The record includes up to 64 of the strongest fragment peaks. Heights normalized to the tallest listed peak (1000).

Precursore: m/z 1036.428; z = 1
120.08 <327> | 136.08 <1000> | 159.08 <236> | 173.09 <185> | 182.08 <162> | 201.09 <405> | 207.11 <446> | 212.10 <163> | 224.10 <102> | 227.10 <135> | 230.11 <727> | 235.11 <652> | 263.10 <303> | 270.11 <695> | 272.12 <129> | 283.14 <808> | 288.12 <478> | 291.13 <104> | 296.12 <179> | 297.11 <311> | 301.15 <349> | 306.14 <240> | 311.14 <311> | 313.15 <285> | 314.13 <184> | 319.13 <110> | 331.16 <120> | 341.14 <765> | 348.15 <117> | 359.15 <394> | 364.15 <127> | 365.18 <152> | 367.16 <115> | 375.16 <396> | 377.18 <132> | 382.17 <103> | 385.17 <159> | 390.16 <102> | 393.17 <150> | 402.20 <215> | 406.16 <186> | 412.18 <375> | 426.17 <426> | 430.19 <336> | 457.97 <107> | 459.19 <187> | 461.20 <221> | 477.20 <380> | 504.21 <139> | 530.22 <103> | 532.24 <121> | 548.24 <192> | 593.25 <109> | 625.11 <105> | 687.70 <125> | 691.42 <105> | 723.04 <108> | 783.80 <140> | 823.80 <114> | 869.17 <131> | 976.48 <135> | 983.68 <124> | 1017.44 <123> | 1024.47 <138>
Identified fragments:
m/z 182.08: y1
m/z 297.11: y2
m/z 201.09: b2
m/z 288.12: b3
m/z 359.15: b4
m/z 430.19: b5
m/z 593.25: b6
m/z 426.17: y3-H2O
m/z 341.14: b4-H2O
m/z 412.18: b5-H2O
m/z 173.09: a2
m/z 331.16: a4
m/z 402.20: a5
m/z 212.10: internal-SAA-H2O
m/z 230.11: internal-SAA
m/z 306.14: internal-AAY
m/z 382.17: internal-AYF
m/z 393.17: internal-SAAY
m/z 120.08: immonium F
m/z 136.08: immonium Y
Rank 1: AESAAYFDY
Confidence in the match: 99%
Chemical formula: C48H61N9O17
Monoisotopic mass: 1035.4185 Da
Matched intensity: 43%
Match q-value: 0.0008
Neutral mass: 1035.421 Da

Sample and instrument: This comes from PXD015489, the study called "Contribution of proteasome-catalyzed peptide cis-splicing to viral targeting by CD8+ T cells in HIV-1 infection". The sample comes from Homo sapiens. Cells lysed, HLA-I complexes immunoprecipitated with W6/32, peptides acid-eluted, RP-HPLC fractionated (odd/even pools without beta2-microglobulin), label-free LC-MS/MS on Orbitrap Fusion Lumos with de novo sequencing. The sample: strain: C8166; material: T cell line cells; treatment: HIV-1 IIIB infection; extract: HLA class I-bound peptides (W6/32 immunoprecipitation). These peptides were analyzed without prior protease digestion. Data were collected on Orbitrap Fusion Lumos.